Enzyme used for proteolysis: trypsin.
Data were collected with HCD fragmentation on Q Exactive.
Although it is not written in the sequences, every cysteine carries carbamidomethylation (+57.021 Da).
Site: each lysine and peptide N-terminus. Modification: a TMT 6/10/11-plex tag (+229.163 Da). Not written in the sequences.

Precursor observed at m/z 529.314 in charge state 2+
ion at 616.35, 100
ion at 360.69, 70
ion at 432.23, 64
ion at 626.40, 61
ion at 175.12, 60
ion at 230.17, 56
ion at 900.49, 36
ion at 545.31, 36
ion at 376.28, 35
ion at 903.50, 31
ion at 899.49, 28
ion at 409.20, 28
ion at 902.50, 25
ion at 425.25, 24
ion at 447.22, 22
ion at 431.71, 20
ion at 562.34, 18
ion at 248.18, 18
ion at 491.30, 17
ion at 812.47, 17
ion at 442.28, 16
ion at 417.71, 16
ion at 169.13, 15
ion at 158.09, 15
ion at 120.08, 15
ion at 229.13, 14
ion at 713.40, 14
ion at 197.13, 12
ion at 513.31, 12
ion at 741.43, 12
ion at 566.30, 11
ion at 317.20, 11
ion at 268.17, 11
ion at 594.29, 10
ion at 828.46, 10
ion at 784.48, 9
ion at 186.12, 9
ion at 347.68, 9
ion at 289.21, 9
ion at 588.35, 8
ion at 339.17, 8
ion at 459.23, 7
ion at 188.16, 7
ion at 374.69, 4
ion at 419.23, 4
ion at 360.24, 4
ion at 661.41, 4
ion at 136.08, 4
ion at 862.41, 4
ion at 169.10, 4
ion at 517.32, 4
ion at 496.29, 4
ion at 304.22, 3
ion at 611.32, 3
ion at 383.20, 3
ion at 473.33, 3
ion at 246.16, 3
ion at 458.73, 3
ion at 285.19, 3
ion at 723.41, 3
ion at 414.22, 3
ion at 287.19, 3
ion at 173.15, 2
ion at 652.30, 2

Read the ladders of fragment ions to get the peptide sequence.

Since the precursor at m/z 529.314 has charge 2+, its neutral mass is 1056.613 Da.

Here is the y series, read from the C-terminus and starting from water plus a proton (19.018):
y1 175.12: +156.10 = R
y2 246.16: +71.04 = A
y4 442.28: +196.12 = a gap, perhaps P + V
y5 513.31: +71.03 = A
y6 626.40: +113.09 = L/I
y7 741.43: +115.03 = D
MH+ minus the last y ion: 316.19 = S with the terminal +229.16

b ions, from the N-terminus, starting at a proton (1.007):
b1 317.20: +316.19 = S with the terminal +229.16
b2 432.23: +115.03 = D
b3 545.31: +113.08 = L/I
b4 616.35: +71.04 = A
b5 713.40: +97.05 = P
b6 812.47: +99.07 = V
Remainder from the last b ion to MH+ minus water: 227.14 = a gap, perhaps A + R, or L/I + N, or Q + V

This spectrum was matched to SDIAPVAR, which has a computed mass of 1056.613 Da. The ladders do not distinguish L from I.

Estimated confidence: confident, 99%
Peak labels:
175.12	y(1)
246.16	y(2)
442.28	y(4)
513.31	y(5)
626.40	y(6)
741.43	y(7)
317.20	b(1)
432.23	b(2)
545.31	b(3)
616.35	b(4)
713.40	b(5)
812.47	b(6)
158.09	y(1)-NH3
229.13	y(2)-NH3
425.25	y(4)-NH3
496.29	y(5)-NH3
723.41	y(7)-H2O
414.22	b(2)-H2O
289.21	a(1)
517.32	a(3)
588.35	a(4)
784.48	a(6)
169.10	int. AP
169.13	int. PV-CO
197.13	int. PV
268.17	int. APV
230.17	tag ion